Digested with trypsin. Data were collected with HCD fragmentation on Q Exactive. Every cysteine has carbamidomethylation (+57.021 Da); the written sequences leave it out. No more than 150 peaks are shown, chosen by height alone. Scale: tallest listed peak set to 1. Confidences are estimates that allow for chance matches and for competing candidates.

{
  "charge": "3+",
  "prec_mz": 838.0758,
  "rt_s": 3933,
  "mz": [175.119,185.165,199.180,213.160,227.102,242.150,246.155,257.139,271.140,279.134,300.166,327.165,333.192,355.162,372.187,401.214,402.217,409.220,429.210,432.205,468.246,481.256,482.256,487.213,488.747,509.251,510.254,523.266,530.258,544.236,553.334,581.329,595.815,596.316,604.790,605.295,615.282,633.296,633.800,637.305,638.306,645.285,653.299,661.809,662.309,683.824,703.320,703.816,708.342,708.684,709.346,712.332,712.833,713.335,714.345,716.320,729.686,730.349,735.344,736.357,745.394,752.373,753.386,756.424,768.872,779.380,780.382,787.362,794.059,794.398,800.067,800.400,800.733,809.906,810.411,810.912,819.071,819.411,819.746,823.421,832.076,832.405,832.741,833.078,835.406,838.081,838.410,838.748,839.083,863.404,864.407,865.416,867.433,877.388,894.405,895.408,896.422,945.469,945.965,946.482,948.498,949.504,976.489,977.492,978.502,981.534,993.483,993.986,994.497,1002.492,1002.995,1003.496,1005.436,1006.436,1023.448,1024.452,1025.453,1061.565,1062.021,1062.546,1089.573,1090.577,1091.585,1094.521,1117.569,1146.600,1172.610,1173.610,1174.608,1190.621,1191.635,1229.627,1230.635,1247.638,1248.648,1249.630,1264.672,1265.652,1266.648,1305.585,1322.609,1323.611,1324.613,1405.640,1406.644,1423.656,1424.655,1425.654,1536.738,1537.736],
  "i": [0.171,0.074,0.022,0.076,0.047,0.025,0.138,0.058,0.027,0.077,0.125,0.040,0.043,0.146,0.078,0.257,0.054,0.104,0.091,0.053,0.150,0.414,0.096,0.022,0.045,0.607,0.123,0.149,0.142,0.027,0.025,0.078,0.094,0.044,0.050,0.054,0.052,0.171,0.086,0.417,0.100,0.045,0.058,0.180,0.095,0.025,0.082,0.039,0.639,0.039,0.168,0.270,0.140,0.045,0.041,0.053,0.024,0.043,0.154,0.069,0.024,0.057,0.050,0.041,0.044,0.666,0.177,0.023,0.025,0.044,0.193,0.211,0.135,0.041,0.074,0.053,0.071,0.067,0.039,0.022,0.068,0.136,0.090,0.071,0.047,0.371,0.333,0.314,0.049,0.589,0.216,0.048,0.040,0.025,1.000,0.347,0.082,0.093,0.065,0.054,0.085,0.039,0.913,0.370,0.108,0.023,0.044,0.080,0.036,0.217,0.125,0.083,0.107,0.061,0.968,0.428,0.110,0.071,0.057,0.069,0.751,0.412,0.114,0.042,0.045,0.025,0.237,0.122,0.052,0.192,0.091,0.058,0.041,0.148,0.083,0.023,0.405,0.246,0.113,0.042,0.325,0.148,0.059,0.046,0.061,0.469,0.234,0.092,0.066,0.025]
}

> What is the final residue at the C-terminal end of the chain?
Arginine (R).

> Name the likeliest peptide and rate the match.
[Gln->pyro-Glu]-QLFHPEQLITGK[GG]EDAANNYAR
Match confidence: 99%

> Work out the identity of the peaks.
175.119 y1 | 246.155 y2 | 409.220 y3 | 523.266 y4 | 637.305 y5 | 708.342 y6 | 779.380 y7 | 894.405 y8 | 1023.448 y9 | 633.296 y10²⁺ | 1322.609 y11 | 661.809 y11²⁺ | 1423.656 y12 | 712.332 y12²⁺ | 1536.738 y13 | 768.872 y13²⁺ | 1002.492 y17²⁺ | 714.345 y18³⁺ | 372.187 b3 | 509.251 b4 | 735.344 b6 | 863.404 b7 | 432.205 b7²⁺ | 976.489 b8 | 488.747 b8²⁺ | 1089.573 b9 | 1190.621 b10 | 595.815 b10²⁺ | 1247.638 b11 | 745.394 b12²⁺ | 867.433 b14²⁺ | 877.388 y8-NH3 | 1005.436 y9-H2O | 1305.585 y11-NH3 | 653.299 y11-NH3²⁺ | 1405.640 y12-H2O | 703.320 y12-H2O²⁺ | 993.483 y17-H2O²⁺ | 993.986 y17-NH3²⁺ | 1062.021 y18-H2O²⁺ | 355.162 b3-NH3 | 1172.610 b10-H2O | 1229.627 b11-H2O | 481.256 a4 | 835.406 a7 | 948.498 a8 | 832.076 prec-H2O³⁺ | 832.405 prec-NH3³⁺ | 838.081 prec³⁺ | 227.102 internal-PE | 242.150 internal-QL | 300.166 internal-GK[GG] | 401.214 internal-TGK[GG] | 429.210 internal-GK[GG]E | 468.246 internal-PEQL | 487.213 internal-K[GG]ED | 530.258 internal-TGK[GG]E | 544.236 internal-GK[GG]ED | 581.329 internal-PEQLI | 402.217 internal-TGK[GG]+i | 482.256 a4+i | 510.254 b4+i | 596.316 b10²⁺+i | 633.800 y10²⁺+i | 638.306 y5+i | 662.309 y11²⁺+i | 703.816 y12-H2O²⁺+i | 709.346 y6+i | 712.833 y12²⁺+i | 713.335 y12²⁺+2i | 780.382 y7+i | 832.741 prec-NH3³⁺+i | 833.078 prec-NH3³⁺+2i | 838.410 prec³⁺+i | 838.748 prec³⁺+2i | 839.083 prec³⁺+3i | 864.407 b7+i | 865.416 b7+2i | 895.408 y8+i | 949.504 a8+i | 977.492 b8+i | 978.502 b8+2i | 1002.995 y17²⁺+i | 1003.496 y17²⁺+2i | 1006.436 y9-H2O+i | 1024.452 y9+i | 1025.453 y9+2i | 1090.577 b9+i | 1091.585 b9+2i | 1173.610 b10-H2O+i | 1174.608 b10-H2O+2i | 1230.635 b11-H2O+i | 1248.648 b11+i | 1323.611 y11+i | 1324.613 y11+2i | 1406.644 y12-H2O+i | 1424.655 y12+i | 1425.654 y12+2i | 1537.736 y13+i